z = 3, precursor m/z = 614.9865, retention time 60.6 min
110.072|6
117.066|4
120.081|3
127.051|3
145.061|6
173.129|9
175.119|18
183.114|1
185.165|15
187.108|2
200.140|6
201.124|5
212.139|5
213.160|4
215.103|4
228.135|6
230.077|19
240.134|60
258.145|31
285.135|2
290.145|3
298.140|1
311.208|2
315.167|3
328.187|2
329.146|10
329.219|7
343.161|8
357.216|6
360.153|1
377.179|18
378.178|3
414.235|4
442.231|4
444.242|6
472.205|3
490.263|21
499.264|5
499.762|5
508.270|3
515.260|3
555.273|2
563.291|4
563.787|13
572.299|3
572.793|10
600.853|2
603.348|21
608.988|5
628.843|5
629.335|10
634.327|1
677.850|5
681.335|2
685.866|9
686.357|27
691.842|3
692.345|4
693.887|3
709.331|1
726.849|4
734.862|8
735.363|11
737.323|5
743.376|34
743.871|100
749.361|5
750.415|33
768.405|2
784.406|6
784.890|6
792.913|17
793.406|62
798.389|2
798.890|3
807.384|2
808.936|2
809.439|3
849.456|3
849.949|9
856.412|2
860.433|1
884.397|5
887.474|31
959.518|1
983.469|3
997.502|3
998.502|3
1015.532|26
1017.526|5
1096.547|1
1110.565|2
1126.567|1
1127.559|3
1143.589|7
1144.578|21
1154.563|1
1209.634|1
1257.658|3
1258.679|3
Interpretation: GSLVDNIQ[Deamidated]QHFLLSDR - fairly high
Molecular formula: C80H127N23O27; Monoisotopic mass: 1841.9272 Da; Explained intensity: 81%; Backbone bonds with an ion: 14 of 15; Order not fixed by the main ion series: G1-S2
Peak labels: 110.072 Imm-H; 117.066 a2; 120.081 Imm-F; 127.051 b2-H2O; 145.061 b2; 173.129 internal-SL-CO; 175.119 y1; 183.114 internal-SL-H2O; 185.165 internal-LV-CO; 187.108 internal-VD-CO; 200.140 internal-NI-CO; 201.124 internal-SL; 213.160 internal-LV; 215.103 internal-VD; 228.135 internal-NI; 230.077 internal-DN; 240.134 b3-H2O; 258.145 b3; 285.135 internal-HF; 290.145 y2; 328.187 internal-LVD; 329.146 internal-VDN; 329.219 a4; 343.161 internal-DNI; 357.216 b4; 360.153 y3-NH3; 377.179 y3; 442.231 internal-LVDN; 444.242 y7++; 472.205 internal-DNIQ[Deamidated]; 490.263 y4; 499.264 y8-H2O++; 499.762 y8-NH3++; 508.270 y8++; 563.787 y9-H2O++; 572.793 y9++; 603.348 y5; 608.988 precursor-H2O+++; 629.335 y10++; 677.850 y11-NH3++; 686.357 y11++; 734.862 y12-H2O++; 735.363 y12-NH3++; 743.871 y12++; 750.415 y6; 768.405 b14-H2O++; 784.406 y13-H2O++; 784.890 y13-NH3++; 793.406 y13++; 849.949 y14++; 887.474 y7; 998.502 y8-NH3; 1015.532 y8; 1126.567 y9-H2O; 1127.559 y9-NH3; 1144.578 y9; 1257.658 y10

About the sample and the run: Organism(s): Homo sapiens. Proteolytic enzyme: trypsin. Precursors were fragmented using HCD.